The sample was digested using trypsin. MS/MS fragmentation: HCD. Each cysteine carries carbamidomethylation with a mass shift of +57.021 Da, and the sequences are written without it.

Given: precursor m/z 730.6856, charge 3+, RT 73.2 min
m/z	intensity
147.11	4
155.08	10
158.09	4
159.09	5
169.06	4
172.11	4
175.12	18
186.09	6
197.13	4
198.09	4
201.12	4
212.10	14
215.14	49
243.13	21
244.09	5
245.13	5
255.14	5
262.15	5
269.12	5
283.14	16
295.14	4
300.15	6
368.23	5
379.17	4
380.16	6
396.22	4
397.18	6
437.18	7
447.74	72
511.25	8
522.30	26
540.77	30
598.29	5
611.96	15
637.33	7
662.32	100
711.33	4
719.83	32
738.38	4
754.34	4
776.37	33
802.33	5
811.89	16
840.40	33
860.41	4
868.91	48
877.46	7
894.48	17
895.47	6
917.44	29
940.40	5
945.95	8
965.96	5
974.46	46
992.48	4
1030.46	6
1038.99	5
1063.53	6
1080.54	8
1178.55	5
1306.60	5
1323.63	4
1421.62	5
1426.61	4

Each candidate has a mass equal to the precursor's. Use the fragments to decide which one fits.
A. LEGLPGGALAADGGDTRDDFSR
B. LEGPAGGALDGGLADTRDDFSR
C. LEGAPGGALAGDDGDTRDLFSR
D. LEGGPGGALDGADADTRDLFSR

D, peptide LEGGPGGALDGADADTRDLFSR.

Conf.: 0.99
Ions assigned:
662.32,y12++
447.74,y7++
215.14,a2
868.91,y17++
974.46,y20++
776.37,y14++
840.40,y16++
719.83,y13++
540.77,y9++
917.44,y18++
522.30,y4
243.13,b2
175.12,y1
894.48,y7
811.89,y15++
283.14,int. PGGA
212.10,int. GGP
155.08,int. GP
945.95,y19++
511.25,b6
1080.54,y9
637.33,y5
877.46,y7-NH3
300.15,b3
186.09,int. GGA
1063.53,y9-NH3
965.96,y20-NH3++
244.09,int. EGG
1038.99,y21++
1306.60,y12-NH3
1421.62,y13-NH3
269.12,int. GGPG
598.29,y10++
262.15,y2
245.13,y2-NH3
1178.55,y10-NH3
158.09,y1-NH3
396.22,int. PGGAL
992.48,y8-NH3
1323.63,y12